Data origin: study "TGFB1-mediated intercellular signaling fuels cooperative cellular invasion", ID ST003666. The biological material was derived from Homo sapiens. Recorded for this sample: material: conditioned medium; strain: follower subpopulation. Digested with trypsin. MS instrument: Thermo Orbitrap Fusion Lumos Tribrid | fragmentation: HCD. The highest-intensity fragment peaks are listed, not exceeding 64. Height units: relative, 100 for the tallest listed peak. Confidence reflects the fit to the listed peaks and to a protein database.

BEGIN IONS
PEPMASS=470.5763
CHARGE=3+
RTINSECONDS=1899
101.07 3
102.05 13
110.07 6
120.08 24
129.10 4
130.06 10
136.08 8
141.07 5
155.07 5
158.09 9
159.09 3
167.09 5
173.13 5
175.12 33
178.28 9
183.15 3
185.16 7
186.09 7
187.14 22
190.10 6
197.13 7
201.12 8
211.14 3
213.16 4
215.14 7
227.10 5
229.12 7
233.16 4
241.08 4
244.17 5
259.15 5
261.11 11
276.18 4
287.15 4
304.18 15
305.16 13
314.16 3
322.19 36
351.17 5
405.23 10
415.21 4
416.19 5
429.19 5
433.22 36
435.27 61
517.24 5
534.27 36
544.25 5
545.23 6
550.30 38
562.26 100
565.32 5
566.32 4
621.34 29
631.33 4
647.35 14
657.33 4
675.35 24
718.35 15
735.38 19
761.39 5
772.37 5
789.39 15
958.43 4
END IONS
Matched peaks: {"175.12": "y1", "322.19": "y2", "435.27": "y3", "550.30": "y4", "621.34": "y5", "735.38": "y6", "304.18": "b2", "433.22": "b3", "562.26": "b4", "675.35": "b5", "789.39": "b6", "158.09": "y1-NH3", "305.16": "y2-NH3", "718.35": "y6-NH3", "287.15": "b2-NH3", "415.21": "b3-H2O", "416.19": "b3-NH3", "544.25": "b4-H2O", "545.23": "b4-NH3", "657.33": "b5-H2O", "772.37": "b6-NH3", "958.43": "b8-NH3", "276.18": "a2", "405.23": "a3", "534.27": "a4", "647.35": "a5", "761.39": "a6", "186.09": "internal NA", "201.12": "internal DL-CO", "229.12": "internal DL", "102.05": "imm E", "120.08": "imm F"}
Top hit: RFEELNADLFR
Confidence in the match: 99%
Elemental formula: C63H96N18O19
Precursor mass error: -2.0 ppm
Backbone bonds with an ion: 9 of 10
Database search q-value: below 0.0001
Precursor neutral mass: 1408.707 Da
Order not shown by the fragments: R1-F2